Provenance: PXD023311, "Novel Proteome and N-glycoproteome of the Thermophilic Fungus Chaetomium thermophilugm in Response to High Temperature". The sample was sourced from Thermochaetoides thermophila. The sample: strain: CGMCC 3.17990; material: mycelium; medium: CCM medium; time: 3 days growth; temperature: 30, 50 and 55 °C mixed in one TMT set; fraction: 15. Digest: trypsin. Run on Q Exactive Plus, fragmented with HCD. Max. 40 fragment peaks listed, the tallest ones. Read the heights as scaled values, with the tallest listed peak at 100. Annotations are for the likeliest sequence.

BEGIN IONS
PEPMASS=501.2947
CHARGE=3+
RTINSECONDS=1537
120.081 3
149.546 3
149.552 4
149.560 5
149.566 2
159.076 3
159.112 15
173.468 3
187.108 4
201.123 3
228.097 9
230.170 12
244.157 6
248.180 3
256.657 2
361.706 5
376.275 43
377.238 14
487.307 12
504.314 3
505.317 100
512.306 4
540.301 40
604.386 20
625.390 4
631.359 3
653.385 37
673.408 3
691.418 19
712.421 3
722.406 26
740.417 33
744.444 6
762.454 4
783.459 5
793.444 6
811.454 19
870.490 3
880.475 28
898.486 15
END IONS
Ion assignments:
505.317  y2
376.275  y1
540.301  b2
653.385  b3
740.417  b4
880.475  b6-18
722.406  b4-18
604.386  y3
691.418  y4
811.454  b5
159.112  int SV-28
898.486  b6
377.238  b1
487.307  y2-18
230.170  intact tag
793.444  b5-18
244.157  y2-18^2
744.444  y5-18
783.459  a5
625.390  a3
762.454  y5
187.108  int SV
512.306  a2
120.081  imm. F
870.490  a6
673.408  y4-18
712.421  a4
201.123  int LS
159.076  int SA
Sequence: (tmt)-FYLSASVEK(tmt) (near certain)
Modified residues: a TMT 6/10/11-plex tag on the N-terminus and a TMT 6/10/11-plex tag on K9; Formula: C65[13C]8H114N12[15N]2O19; Monoisotopic mass: 1500.8594 Da; Error: +1.9 ppm; Taxon: Chaetomium thermophilum; Precursor neutral mass: 1500.862 Da